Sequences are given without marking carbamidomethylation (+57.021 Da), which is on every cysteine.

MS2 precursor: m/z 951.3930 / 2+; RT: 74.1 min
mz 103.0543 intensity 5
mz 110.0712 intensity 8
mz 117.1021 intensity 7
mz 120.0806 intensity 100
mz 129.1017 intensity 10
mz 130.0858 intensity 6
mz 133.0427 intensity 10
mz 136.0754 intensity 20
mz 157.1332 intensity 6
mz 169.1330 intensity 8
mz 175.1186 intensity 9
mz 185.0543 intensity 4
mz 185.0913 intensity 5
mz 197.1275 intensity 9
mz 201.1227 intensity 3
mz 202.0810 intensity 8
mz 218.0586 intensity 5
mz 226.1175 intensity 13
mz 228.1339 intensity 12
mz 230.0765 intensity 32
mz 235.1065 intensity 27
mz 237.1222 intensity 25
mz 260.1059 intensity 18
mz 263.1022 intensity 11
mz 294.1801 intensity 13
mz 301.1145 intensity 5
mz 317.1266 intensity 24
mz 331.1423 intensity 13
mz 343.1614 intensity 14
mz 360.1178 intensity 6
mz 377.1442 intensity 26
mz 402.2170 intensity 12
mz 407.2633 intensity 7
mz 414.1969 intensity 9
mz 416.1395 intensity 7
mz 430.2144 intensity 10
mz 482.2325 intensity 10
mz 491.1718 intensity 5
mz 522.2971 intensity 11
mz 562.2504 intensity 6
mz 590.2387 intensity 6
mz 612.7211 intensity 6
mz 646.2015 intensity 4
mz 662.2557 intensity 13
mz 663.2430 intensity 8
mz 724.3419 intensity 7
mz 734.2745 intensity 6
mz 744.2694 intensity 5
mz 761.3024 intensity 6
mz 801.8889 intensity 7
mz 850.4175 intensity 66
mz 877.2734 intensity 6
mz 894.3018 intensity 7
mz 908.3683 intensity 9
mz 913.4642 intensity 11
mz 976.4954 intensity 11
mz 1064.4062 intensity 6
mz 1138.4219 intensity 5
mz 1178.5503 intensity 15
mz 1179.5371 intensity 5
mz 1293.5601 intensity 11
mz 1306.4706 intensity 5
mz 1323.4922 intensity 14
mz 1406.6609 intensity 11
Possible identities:
#1 VCGLCGNFDDNAINDFA | firm
Elemental formula: C79H116N22O29S2; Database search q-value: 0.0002; Order not shown by the fragments: V1-C2, G6-N7, N11-A12, I13-D15, F16-A17
Ion assignments:
120.0806  imm(F)
133.0427  imm(C(cam))
237.1222  y2
260.1059  b2
301.1145  DNA internal
317.1266  b3
331.1423  CGL internal
343.1614  IND internal
377.1442  NFD internal
402.2170  a4
414.1969  DNAI internal
416.1395  DDNA internal
430.2144  b4
491.1718  CGLC internal
562.2504  y5-17
590.2387  b5
744.2694  b7-17
761.3024  b7
908.3683  b8
1138.4219  b10
1306.4706  b12-17
1323.4922  b12

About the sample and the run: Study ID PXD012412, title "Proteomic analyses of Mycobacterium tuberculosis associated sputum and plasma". Organisms in this study: Mycobacterium tuberculosis and Homo sapiens. Sample details: extract: FASP tryptic digest. Proteolytic enzyme: trypsin. Instrument and fragmentation method: Q Exactive, HCD.